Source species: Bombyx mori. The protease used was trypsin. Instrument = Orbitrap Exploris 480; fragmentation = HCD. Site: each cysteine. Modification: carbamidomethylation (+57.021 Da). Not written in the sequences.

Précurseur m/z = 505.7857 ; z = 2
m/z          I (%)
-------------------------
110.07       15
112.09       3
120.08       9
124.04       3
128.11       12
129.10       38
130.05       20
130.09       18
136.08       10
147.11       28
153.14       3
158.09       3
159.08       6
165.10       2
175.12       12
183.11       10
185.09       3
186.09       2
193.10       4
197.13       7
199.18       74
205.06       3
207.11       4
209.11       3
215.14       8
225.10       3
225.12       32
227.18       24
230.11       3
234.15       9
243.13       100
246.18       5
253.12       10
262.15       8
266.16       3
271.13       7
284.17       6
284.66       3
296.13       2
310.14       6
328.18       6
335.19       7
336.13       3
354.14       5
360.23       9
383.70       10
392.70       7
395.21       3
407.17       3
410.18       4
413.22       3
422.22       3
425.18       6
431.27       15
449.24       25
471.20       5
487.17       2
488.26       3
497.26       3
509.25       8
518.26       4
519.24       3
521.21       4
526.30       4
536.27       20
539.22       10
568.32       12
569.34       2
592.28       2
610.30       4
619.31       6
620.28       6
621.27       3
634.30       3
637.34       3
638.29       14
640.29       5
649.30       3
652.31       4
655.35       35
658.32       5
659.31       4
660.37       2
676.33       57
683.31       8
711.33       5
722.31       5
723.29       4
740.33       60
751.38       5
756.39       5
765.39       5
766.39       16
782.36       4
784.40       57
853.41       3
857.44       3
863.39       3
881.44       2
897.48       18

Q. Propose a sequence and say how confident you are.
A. LLESHANVK (0.99)

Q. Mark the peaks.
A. imm. H at 110.07, y1-H2O at 129.10, y1-NH3 at 130.09, y1 at 147.11, a2 at 199.18, b2 at 227.18, y2 at 246.18, y5++ at 284.66, int SHA at 296.13, y6++ at 328.18, int ESH-H2O at 336.13, int ESH at 354.14, y3 at 360.23, y7-H2O++ at 383.70, y7++ at 392.70, int SHAN at 410.18, int HANV at 422.22, int ESHA at 425.18, y4 at 431.27, y8++ at 449.24, y5 at 568.32, y6-H2O at 637.34, y6 at 655.35, b7 at 765.39, y7-H2O at 766.39, y7 at 784.40, y8 at 897.48
Likely interfering peptide: KITSTETTEIEHK/3 at m/z 506.27, with y2 at 284.17, y3 at 413.22, y4 at 526.30, y6 at 756.39, y7 at 857.44